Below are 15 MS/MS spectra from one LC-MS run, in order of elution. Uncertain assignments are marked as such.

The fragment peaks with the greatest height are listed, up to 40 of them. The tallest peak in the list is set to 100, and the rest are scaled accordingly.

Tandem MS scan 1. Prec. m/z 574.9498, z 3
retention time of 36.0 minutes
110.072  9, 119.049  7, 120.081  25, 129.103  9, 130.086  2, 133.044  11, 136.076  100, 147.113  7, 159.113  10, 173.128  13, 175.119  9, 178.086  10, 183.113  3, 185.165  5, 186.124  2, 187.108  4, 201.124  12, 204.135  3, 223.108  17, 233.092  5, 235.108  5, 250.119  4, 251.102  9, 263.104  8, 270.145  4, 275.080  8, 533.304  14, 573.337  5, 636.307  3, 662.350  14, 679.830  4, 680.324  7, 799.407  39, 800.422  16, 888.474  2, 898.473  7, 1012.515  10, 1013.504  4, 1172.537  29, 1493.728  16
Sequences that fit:
#1 YSLSVC[+57.0215]NVHESSLAR picked at isotope +1 - 99%
Peak assignments: {"imm H": 110.07, "imm C(cam)": 133.04, "imm Y": 136.08, "int. SV-CO": 159.11, "int. SL-CO": 173.13, "y1+": 175.12, "int. SL-H2O": 183.11, "int. SV": 187.11, "int. SL": 201.12, "a2+": 223.11, "b2-H2O+": 233.09, "b2+": 251.10, "int. C[+57.0215]N": 275.08, "y5+": 533.30, "y11++": 636.31, "y6+": 662.35, "y12++": 679.83, "y7+": 799.41, "y8+": 898.47, "y9+": 1012.52, "y10+": 1172.54}

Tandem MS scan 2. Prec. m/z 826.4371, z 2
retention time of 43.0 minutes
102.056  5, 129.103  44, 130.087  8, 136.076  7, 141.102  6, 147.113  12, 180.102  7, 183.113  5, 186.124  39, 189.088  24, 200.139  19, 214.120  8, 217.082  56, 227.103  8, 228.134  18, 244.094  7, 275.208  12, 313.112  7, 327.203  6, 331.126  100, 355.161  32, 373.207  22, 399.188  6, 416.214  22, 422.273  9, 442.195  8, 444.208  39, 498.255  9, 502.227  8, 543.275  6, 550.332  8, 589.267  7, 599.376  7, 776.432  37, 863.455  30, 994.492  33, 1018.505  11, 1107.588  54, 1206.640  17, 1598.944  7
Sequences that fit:
#1 SENLVLMSPEQFKK picked at isotope +2 - 99%
Peak assignments: {"imm E": 102.06, "y1-H2O+": 129.10, "y1-NH3+": 130.09, "y1+": 147.11, "a2+": 189.09, "int. NL-CO": 200.14, "b2+": 217.08, "int. PE": 227.10, "int. NL": 228.13, "int. EN": 244.09, "y2+": 275.21, "b3-H2O+": 313.11, "int. NLV": 327.20, "b3+": 331.13, "int. PEQ": 355.16, "a4+": 416.21, "y3+": 422.27, "int. SPEQ": 442.20, "b4+": 444.21, "int. PEQF": 502.23, "b5+": 543.28, "y4+": 550.33, "y6+": 776.43, "y7+": 863.46, "y8+": 994.49, "y9+": 1107.59, "y10+": 1206.64}

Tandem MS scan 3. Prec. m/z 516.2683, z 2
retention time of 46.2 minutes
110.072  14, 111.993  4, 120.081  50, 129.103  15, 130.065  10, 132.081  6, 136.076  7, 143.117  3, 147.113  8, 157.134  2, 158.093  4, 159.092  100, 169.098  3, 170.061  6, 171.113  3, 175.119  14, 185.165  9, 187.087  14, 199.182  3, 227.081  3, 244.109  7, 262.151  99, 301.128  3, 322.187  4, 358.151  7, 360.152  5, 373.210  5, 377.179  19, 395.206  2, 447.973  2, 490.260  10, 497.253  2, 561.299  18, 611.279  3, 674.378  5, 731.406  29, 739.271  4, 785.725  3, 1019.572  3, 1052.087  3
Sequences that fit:
#1 GGWGLAIN[+0.9840]SR - 99%
Precursor mass error: +2.4 ppm
Peak assignments: {"int. GL-CO": 143.12, "y1-NH3+": 158.09, "imm W": 159.09, "int. GL": 171.11, "y1+": 175.12, "int. GW": 244.11, "y2+": 262.15, "b3+": 301.13, "b4+": 358.15, "y3-NH3+": 360.15, "y3+": 377.18, "y4+": 490.26, "y5+": 561.30, "y6+": 674.38, "y7+": 731.41}

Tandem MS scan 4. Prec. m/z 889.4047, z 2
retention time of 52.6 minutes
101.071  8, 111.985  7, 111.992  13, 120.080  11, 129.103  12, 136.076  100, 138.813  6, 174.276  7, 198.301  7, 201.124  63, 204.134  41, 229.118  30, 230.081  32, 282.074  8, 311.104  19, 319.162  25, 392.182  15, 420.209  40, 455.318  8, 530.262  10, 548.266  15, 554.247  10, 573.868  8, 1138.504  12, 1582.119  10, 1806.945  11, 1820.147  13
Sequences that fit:
#1 DIYM[+15.9949]TGDGLTFQTN[+0.9840]GK - 90%
Precursor mass error: +4.1 ppm
Peak assignments: {"imm Q": 101.07, "imm F": 120.08, "y1-H2O+": 129.10, "imm Y": 136.08, "a2+": 201.12, "y2+": 204.13, "b2+": 229.12, "int. YM[+15.9949]": 311.10, "y3+": 319.16, "b3+": 392.18, "y4+": 420.21, "y5-H2O+": 530.26, "y5+": 548.27}

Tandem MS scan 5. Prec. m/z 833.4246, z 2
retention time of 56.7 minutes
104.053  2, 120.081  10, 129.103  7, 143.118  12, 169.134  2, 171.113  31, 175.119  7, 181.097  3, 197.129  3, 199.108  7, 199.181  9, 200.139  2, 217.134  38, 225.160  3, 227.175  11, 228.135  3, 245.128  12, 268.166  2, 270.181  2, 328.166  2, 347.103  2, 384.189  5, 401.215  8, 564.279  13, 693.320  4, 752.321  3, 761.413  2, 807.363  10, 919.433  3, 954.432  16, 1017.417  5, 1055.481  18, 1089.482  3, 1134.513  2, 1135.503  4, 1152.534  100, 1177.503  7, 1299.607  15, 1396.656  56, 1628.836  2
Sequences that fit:
#1 VAVPFPTFNEYPER - 90%
Precursor mass error: +8.9 ppm
Peak assignments: {"imm F": 120.08, "a2+": 143.12, "int. VP-CO": 169.13, "b2+": 171.11, "y1+": 175.12, "int. PT-H2O": 181.10, "int. VP": 197.13, "int. PT": 199.11, "int. PF-CO": 217.13, "int. PF": 245.13, "int. AVP": 268.17, "b3+": 270.18, "y3-NH3+": 384.19, "y3+": 401.22, "y4+": 564.28, "y5+": 693.32, "int. PTFNEY": 752.32, "y6+": 807.36, "y7+": 954.43, "y8+": 1055.48, "y9-NH3+": 1135.50, "y9+": 1152.53, "y10+": 1299.61, "y11+": 1396.66}

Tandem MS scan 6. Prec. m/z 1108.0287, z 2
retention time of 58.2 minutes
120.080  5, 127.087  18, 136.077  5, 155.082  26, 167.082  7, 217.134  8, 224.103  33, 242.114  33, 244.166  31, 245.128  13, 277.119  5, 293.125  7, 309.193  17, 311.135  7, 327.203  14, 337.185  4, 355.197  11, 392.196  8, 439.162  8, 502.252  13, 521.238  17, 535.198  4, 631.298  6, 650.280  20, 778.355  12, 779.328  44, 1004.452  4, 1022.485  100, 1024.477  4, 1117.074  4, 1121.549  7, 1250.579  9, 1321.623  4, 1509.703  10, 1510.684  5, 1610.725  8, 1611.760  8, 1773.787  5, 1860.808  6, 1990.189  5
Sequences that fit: no confident match

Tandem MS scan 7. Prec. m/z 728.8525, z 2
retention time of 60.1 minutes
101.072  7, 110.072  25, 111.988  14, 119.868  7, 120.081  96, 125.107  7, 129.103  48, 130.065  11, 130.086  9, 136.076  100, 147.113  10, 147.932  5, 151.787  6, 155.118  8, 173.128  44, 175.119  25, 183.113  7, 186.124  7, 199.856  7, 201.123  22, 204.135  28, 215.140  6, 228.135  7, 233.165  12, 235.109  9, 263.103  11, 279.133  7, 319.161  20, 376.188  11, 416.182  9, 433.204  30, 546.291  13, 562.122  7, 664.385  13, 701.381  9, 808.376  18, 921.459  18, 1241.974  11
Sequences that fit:
#1 LSDGYLDFLNN[+0.9840]GK - 99%
Precursor mass error: +1.6 ppm
Peak assignments: {"imm F": 120.08, "y1-H2O+": 129.10, "y1-NH3+": 130.09, "imm Y": 136.08, "y1+": 147.11, "a2+": 173.13, "b2-H2O+": 183.11, "y2-H2O+": 186.12, "b2+": 201.12, "y2+": 204.14, "int. LN": 228.14, "int. DF-CO": 235.11, "int. DF": 263.10, "y3+": 319.16, "int. LDF": 376.19, "y4-NH3+": 416.18, "y4+": 433.20, "y5+": 546.29, "y7+": 808.38, "y8+": 921.46}

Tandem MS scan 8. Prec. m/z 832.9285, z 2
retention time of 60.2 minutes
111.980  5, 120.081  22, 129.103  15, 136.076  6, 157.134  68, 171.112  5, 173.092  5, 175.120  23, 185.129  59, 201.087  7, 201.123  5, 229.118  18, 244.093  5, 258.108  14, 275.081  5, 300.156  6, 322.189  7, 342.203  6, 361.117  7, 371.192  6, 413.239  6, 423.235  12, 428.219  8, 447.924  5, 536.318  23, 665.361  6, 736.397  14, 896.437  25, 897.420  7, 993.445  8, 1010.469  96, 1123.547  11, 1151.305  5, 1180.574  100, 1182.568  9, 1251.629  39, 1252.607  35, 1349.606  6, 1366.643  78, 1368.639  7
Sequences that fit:
#1 ALLDAGLNC[+57.0215]AEITFR picked at isotope +1 - 99%
Peak assignments: {"imm F": 120.08, "a2+": 157.13, "int. GL": 171.11, "int. AE-CO": 173.09, "y1+": 175.12, "b2+": 185.13, "int. AE": 201.09, "int. LD-CO": 201.12, "int. LD": 229.12, "int. DAG": 244.09, "int. NC[+57.0215]": 275.08, "int. LDA": 300.16, "y2+": 322.19, "int. LLD": 342.20, "int. C[+57.0215]AE": 361.12, "b4+": 413.24, "y3+": 423.24, "y4+": 536.32, "y5+": 665.36, "y6+": 736.40, "y7+": 896.44, "y8-NH3+": 993.45, "y8+": 1010.47, "y9+": 1123.55, "y10+": 1180.57, "y11+": 1251.63, "y12-NH3+": 1349.61, "y12+": 1366.64}

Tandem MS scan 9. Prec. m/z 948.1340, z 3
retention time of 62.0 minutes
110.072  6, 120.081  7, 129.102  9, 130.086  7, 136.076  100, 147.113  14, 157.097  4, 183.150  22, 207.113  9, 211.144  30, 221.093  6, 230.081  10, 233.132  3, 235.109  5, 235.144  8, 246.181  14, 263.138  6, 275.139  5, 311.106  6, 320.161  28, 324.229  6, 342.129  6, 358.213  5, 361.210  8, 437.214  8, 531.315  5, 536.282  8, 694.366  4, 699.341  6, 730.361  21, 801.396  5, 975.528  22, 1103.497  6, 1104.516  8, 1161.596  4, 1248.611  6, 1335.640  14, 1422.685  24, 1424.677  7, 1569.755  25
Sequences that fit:
#1 VGYVYM[+15.9949]LQSQGLLHDTYYYGIDVK picked at isotope +1 - 90%
Peak assignments: {"imm H": 110.07, "a2+": 129.10, "y1-NH3+": 130.09, "imm Y": 136.08, "y1+": 147.11, "b2+": 157.10, "int. GY": 221.09, "int. YV-CO": 235.14, "y2+": 246.18, "int. YV": 263.14, "int. YM[+15.9949]": 311.11, "b3+": 320.16, "y3+": 361.21, "y5+": 531.32, "y9-NH3+": 1104.52}

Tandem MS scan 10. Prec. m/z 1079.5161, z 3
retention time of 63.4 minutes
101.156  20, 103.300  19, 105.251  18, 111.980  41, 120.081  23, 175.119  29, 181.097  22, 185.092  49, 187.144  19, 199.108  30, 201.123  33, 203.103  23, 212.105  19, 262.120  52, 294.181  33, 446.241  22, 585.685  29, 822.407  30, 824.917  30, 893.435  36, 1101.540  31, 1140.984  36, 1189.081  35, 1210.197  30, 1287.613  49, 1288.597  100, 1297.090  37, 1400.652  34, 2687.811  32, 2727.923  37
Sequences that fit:
#1 TTVGATIPTIFC[+57.0215]DEDDVIGEHAASFEAVNR picked at isotope +1 - 60%
Peak assignments: {"imm F": 120.08, "y1+": 175.12, "b2-H2O+": 185.09, "b2+": 203.10, "y7+": 822.41, "y8+": 893.44, "y10+": 1101.54, "y20++": 1140.98, "y12+": 1287.61}

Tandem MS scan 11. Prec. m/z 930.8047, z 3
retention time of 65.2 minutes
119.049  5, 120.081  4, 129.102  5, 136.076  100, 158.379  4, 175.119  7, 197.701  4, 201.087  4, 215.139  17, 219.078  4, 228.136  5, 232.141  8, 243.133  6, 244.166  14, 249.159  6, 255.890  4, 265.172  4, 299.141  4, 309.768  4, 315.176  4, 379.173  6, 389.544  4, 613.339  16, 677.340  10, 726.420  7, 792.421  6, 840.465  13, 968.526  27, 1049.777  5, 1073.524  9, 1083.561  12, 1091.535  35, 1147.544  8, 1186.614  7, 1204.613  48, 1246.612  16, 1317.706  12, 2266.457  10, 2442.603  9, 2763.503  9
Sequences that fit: no confident match

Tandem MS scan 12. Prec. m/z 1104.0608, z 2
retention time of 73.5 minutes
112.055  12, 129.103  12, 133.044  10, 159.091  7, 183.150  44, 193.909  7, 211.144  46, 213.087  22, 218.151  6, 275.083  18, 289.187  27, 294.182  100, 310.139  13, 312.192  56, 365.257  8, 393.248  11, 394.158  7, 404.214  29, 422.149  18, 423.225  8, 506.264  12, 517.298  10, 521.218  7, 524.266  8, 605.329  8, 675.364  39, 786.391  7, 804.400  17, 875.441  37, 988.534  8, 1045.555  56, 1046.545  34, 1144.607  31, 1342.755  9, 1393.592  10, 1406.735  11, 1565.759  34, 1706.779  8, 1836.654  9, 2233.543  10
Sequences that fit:
#1 ETPLTVC[+57.0215]NFVGLAEGTLDAAK picked at isotope +1 - 99%
Peak assignments: {"y1-H2O+": 129.10, "imm C(cam)": 133.04, "int. PL-CO": 183.15, "int. PL": 211.14, "b2-H2O+": 213.09, "y2+": 218.15, "int. C[+57.0215]N": 275.08, "y3+": 289.19, "int. TPL-H2O": 294.18, "b3-H2O+": 310.14, "int. TPL": 312.19, "y4+": 404.21, "int. C[+57.0215]NF": 422.15, "b4-H2O+": 423.23, "y5+": 517.30, "int. VC[+57.0215]NF": 521.22, "b5-H2O+": 524.27, "y7+": 675.36, "y8-H2O+": 786.39, "y8+": 804.40, "y9+": 875.44, "y10+": 988.53, "y11+": 1045.56, "y12+": 1144.61, "y15+": 1565.76}

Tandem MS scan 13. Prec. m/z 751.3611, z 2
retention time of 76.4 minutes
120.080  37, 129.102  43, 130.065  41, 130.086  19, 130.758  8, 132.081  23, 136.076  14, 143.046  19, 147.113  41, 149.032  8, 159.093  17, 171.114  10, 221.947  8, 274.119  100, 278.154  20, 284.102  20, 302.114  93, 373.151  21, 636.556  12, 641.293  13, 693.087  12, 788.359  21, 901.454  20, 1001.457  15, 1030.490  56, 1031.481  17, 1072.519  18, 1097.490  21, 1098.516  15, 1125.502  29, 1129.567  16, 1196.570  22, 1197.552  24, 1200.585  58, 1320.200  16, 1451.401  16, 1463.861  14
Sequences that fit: unidentified

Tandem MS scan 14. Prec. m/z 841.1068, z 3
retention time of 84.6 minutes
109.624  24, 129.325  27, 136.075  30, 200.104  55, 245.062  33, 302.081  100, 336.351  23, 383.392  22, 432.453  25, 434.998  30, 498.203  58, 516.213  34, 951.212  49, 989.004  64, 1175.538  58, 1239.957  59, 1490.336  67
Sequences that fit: unidentified

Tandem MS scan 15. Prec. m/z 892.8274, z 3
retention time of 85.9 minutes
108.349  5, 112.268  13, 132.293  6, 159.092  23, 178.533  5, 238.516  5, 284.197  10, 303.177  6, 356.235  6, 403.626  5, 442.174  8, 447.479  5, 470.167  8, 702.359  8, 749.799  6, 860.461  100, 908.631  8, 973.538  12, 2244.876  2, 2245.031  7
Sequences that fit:
#1 LGLIAGQEYPAM[+15.9949]LNTILPAFLEGAR picked at isotope +2 - 55%
Peak assignments: {"b3+": 284.20, "y3+": 303.18, "y8+": 860.46, "y9+": 973.54}

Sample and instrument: Sample conditions: organism: Treponema pedis; material: cell pellet. Proteins were subjected to digestion with trypsin. Instrument = Q Exactive.